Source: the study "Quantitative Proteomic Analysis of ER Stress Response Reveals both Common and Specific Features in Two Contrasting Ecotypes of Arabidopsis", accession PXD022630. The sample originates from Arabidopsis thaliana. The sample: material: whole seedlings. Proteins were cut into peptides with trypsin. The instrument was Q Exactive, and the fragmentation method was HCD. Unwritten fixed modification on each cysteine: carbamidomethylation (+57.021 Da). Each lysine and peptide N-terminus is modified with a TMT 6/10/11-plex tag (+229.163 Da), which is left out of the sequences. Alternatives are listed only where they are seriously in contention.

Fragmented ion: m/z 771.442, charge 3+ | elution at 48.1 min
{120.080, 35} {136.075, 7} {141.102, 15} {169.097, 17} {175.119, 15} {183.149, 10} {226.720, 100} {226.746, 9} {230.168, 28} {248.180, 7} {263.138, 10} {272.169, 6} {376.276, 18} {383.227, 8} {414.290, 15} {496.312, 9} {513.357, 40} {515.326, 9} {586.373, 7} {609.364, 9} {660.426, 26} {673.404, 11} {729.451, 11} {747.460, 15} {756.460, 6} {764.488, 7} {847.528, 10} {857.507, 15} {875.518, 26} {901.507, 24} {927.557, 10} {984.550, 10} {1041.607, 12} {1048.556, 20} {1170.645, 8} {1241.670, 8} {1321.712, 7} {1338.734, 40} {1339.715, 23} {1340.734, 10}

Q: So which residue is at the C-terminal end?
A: R, arginine.

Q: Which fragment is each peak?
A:
y1+ +R: 175.119
y4+ +QVL: 515.326
y8+: 927.557
y9+ +N: 1041.607
y10+ +E: 1170.645
y11+ +A: 1241.670
y12+ +P: 1338.734
b2+ +IA: 414.290
b3+ +V: 513.357
b4+ +F: 660.426
b5+ +S: 747.460
b6+ +Q: 875.518
y12-NH3+: 1321.712
b5-H2O+: 729.451
b6-H2O+: 857.507
a6+: 847.528
int(PA-CO): 141.102
int(PA): 169.097
imm(F): 120.080
intact tag: 230.168

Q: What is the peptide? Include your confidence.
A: IAVFSQVPAENGELIQVLR
Confidence: very high
Other contenders: -